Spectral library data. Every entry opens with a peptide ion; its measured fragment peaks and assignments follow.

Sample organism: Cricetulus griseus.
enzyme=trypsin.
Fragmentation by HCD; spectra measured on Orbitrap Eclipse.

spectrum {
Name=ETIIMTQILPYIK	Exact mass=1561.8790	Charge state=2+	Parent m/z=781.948
157.097(0.13),
159.091(0.12),
175.119(0.08),
185.092(0.25),
199.180(0.12) int(II-CO),
201.124(0.11),
211.144(0.07) int(LP),
213.087(0.32) b2-H2O,
215.139(0.10) int(TI),
221.078(0.09),
227.176(0.08) int(II),
231.098(0.20) b2,
233.151(0.07),
235.144(0.08),
244.165(0.08),
260.194(0.10) y2,
261.122(0.14) int(PY),
263.142(0.11),
298.139(0.09),
308.161(0.07),
318.129(0.45),
326.170(0.50) b3-H2O,
344.182(0.27) b3,
374.204(0.08) int(LPY),
439.259(0.10) b4-H2O,
457.265(0.10) b4,
520.311(1.00) y4,
570.297(0.08) b5-H2O,
587.323(0.07),
633.397(0.22) y5,
653.351(0.07),
746.480(0.14) y6,
767.385(0.11),
874.546(0.11) y7,
975.590(0.40) y8,
987.471(0.08),
1056.519(0.09),
1106.625(0.58) y9,
1203.554(0.07),
1219.711(0.25) y10
}
Conf.: 99%